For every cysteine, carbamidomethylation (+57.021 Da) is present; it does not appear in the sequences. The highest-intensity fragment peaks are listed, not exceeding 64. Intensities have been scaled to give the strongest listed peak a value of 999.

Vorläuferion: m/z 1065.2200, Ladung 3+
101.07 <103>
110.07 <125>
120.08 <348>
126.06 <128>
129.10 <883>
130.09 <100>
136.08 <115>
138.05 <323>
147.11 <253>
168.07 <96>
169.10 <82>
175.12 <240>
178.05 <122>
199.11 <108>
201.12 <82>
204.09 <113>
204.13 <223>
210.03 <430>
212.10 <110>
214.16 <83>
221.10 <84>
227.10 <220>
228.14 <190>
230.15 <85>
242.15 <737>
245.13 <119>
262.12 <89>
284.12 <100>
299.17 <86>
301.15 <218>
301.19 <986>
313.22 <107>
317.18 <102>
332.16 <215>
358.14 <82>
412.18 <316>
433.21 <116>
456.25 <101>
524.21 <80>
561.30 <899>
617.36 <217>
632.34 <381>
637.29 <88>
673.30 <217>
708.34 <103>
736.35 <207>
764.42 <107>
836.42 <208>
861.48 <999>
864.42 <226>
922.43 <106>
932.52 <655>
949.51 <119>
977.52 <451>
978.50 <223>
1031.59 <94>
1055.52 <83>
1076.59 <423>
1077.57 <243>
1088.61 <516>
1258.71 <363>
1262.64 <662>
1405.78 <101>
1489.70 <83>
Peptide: AGLVDVDGHLVGEPEGQNFGLGVAPFSTKPGK with an M+1 precursor (prob. 90%)
Modified residues: none | Chemical formula: C143H222N38O45 | Calculated monoisotopic mass: 3191.6251 Da | Backbone bonds with an ion: 15 of 31 | Source protein: Kinesin-like protein KIF9 (KIF9, Q9HAQ2) | Residues: 461-492 | Taxon: Homo sapiens | Precursor neutral mass: 3192.638 Da (M+1 peak)
Fragment assignments: 101.07: a2, 110.07: immonium H, 120.08: immonium F, 129.10: y1-H2O, 130.09: y1-NH3, 147.11: y1, 169.10: AP internal, 199.11: EP-CO internal, 204.13: y2, 214.16: a3, 227.10: EP internal, 228.14: GLG internal, 230.15: TK internal, 242.15: b3, 245.13: PF internal, 262.12: NF internal, 284.12: GEP internal, 299.17: STK-H2O internal, 301.19: y3, 317.18: STK internal, 332.16: PFS internal, 412.18: PEGQ internal, 433.21: PFST internal, 456.25: b5, 561.30: PFSTK internal, 617.36: y6, 673.30: PEGQNF internal, 764.42: y7, 836.42: a9, 861.48: y8, 864.42: b9, 932.52: y9, 1031.59: y10, 1088.61: y11, 1258.71: y13, 1262.64: b13, 1405.78: y14

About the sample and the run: This one is from Homo sapiens. Sample details: material: ejaculated spermatozoa. Proteins were cut into peptides with trypsin. Fragment ions were generated by HCD.